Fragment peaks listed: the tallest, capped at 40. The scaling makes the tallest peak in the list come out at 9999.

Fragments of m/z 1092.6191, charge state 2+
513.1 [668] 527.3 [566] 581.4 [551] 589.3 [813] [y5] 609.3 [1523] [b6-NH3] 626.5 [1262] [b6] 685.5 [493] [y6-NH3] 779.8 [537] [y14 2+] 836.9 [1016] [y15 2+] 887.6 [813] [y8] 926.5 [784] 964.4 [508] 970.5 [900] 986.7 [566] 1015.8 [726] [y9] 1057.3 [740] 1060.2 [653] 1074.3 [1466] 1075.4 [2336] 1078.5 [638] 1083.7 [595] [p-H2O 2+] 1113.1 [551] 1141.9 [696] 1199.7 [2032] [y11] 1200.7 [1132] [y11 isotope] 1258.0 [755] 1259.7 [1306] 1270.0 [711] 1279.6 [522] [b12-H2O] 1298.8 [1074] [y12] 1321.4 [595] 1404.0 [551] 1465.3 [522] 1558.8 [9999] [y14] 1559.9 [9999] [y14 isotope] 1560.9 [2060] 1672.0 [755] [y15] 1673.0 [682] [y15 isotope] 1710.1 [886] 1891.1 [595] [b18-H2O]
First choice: DLVNAIPYVAIQQGLLTVEK
Probability: 0.90
Runners-up: -
Bonds covered: 7 of 19 | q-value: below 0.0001 | Neutral mass: 2183.224 Da

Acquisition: Species in the dataset: Bathymodiolus thermophilus and Bathymodiolus azoricus. enzyme=trypsin. Fragments were measured at unit resolution, so match them within 0.5 m/z.